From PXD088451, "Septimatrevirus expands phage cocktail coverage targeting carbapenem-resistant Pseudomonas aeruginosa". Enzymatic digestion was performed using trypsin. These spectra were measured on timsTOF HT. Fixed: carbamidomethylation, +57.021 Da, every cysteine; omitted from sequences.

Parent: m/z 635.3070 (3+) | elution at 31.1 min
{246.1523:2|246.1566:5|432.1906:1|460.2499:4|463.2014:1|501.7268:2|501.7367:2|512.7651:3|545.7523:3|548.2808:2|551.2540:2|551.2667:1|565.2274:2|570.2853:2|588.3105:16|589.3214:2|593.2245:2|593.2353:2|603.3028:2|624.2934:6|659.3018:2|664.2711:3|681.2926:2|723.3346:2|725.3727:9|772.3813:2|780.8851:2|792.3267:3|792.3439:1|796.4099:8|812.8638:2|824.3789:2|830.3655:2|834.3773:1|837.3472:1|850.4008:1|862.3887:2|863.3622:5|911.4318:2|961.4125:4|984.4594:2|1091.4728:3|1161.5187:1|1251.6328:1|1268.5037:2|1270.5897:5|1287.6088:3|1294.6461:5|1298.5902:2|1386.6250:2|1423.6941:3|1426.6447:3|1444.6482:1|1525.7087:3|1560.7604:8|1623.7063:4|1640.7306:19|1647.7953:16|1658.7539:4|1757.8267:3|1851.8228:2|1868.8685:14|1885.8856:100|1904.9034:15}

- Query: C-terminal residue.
  Arginine, symbol R.

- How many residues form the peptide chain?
  Residue count: 17.

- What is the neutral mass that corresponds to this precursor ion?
  1902.899 Da = 3 × (m/z − 1.00728).

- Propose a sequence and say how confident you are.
  QQSHEAQALDAHQVDAR (confidence 99%)

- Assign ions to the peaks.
    246.16 y2
  432.19 b8-NH3^2
  460.25 y4
  463.20 b4-H2O
  512.77 y9^2
  545.75 b10-H2O^2
  548.28 y10^2
  588.31 y5
  593.24 b5-NH3
  603.30 y11-H2O^2
  664.27 b6-NH3
  681.29 b6
  725.37 y6
  772.38 b14^2
  780.89 y14^2
  792.33 b7-NH3
  796.41 y7
  824.38 y15^2
  862.39 b8-H2O
  863.36 b8-NH3
  911.43 y8
  1091.47 b10-NH3
  1161.52 b11-H2O
  1294.65 y12
  1298.59 b12-H2O
  1423.69 y13
  1426.64 b13-H2O
  1444.65 b13
  1525.71 b14-H2O
  1560.76 y14
  1640.73 b15-H2O
  1647.80 y15
  1658.75 b15
  1757.83 y16-H2O

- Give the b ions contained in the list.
  b6, b13, b14 and b15.